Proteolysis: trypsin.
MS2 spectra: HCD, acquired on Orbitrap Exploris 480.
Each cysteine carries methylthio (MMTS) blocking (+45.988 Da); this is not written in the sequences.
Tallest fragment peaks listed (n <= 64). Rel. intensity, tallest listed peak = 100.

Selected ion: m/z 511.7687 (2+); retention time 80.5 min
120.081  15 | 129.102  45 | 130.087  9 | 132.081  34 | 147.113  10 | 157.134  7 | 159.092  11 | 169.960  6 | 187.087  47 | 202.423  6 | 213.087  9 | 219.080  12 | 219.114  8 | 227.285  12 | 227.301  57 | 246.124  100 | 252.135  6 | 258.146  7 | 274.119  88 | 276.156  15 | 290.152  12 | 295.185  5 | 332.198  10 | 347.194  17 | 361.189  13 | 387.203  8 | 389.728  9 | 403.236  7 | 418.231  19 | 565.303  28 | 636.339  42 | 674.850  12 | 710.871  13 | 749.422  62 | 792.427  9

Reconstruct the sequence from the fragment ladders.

The precursor sits at m/z 511.7687 with charge 2+, so the neutral mass is 1021.523 Da.

Beginning at water plus a proton (19.018), read the y ions from the C-terminus:
y1 147.113: +128.095 = K
y2 276.156: +129.043 = maybe E
y3 347.194: +71.038 = A
y4 418.231: +71.037 = A
y5 565.303: +147.072 = F
y6 636.339: +71.036 = A
y7 749.422: +113.083 = L/I
How far from the last y ion to MH+? 273.11 = perhaps S + W (order unknown)

b series, read from the N-terminus, beginning at a proton (1.007):
b2 274.119: +273.112 = perhaps S + W (order unknown)
b3 387.203: +113.084 = L/I

What the steps support is <gap 273.112>LAFAA<gap 129.043>K; they leave the rest open. I and L are not distinguished.

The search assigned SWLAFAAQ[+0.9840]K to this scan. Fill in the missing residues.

273.112 = SW (calculated 273.111)
129.043 = Q[+0.9840] (calculated 129.043)
Total: 1021.523 Da calculated, 1021.523 Da from the precursor.

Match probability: 0.99
Identified fragments: 147.11: y1 | 276.16: y2 | 347.19: y3 | 418.23: y4 | 565.30: y5 | 636.34: y6 | 749.42: y7 | 274.12: b2 | 387.20: b3 | 129.10: y1-H2O | 130.09: y1-NH3 | 258.15: y2-H2O | 246.12: a2 | 219.11: AF internal | 290.15: AFA internal | 332.20: LAF internal | 361.19: AFAA internal | 403.24: LAFA internal | 120.08: imm(F) | 159.09: imm(W)